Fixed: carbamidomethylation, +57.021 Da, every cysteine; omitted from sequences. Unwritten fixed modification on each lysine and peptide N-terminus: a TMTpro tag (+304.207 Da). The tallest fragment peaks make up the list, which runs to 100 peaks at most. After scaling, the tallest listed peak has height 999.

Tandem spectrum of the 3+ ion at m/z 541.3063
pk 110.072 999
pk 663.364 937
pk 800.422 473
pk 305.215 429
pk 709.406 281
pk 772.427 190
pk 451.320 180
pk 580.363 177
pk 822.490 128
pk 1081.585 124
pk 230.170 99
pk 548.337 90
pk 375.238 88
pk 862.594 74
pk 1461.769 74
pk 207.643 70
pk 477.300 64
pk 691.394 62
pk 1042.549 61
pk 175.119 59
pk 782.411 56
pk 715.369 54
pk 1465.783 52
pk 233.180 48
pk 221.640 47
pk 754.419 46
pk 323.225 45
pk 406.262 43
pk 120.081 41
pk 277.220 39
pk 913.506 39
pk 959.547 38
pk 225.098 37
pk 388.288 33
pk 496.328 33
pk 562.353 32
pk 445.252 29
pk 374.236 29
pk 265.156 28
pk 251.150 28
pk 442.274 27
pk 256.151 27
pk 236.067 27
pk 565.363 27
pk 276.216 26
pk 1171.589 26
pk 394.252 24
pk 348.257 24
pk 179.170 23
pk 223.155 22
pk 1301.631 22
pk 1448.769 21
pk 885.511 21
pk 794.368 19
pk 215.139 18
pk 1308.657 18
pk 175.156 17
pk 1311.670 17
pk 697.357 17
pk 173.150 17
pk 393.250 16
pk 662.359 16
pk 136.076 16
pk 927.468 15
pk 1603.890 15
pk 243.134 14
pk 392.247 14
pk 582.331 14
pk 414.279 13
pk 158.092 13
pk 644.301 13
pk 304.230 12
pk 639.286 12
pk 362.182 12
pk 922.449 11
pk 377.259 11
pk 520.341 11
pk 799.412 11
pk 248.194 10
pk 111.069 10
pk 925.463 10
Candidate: TAADHLEEK
Probability: 99%
Other contenders: -
PTMs: only the fixed ones | Precursor mass error: +0.1 ppm | Matched intensity: 72% | Cleavages seen: 8 of 8 | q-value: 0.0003 | Source protein: Rab GTPase-binding effector protein 1 (RABEP1, A0A9F2QTP4) | Neutral mass: 1620.897 Da | Residues the ladder does not order: none
Fragment ions: 110.072 = immonium H, 215.139 = internal-LE-CO, 223.155 = internal-HL-CO, 243.134 = internal-LE, 251.150 = internal-HL, 305.215 = intact tag, 406.262 = b1, 451.320 = y1, 477.300 = b2, 520.341 = a3, 548.337 = b3, 562.353 = y2-H2O, 580.363 = y2, 663.364 = b4, 691.394 = y3-H2O, 709.406 = y3, 772.427 = a5, 782.411 = b5-H2O, 800.422 = b5, 822.490 = y4, 885.511 = a6, 913.506 = b6, 959.547 = y5, 1042.549 = b7, 1171.589 = b8

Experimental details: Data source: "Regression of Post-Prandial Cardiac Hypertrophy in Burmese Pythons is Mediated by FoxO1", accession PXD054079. Biological source: Python bivittatus. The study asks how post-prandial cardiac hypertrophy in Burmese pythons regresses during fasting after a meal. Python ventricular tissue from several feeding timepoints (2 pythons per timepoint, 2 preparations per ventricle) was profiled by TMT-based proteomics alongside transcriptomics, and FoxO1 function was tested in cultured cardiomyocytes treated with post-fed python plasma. Conditions of this sample: material: heart ventricle tissue; mixed: pooled feeding timepoints (TMT multiplex). Peptides were produced with trypsin as the protease. MS instrument: Q Exactive HF-X. Processing: isotope clusters collapsed and converted to charge 1; other peaks left as measured.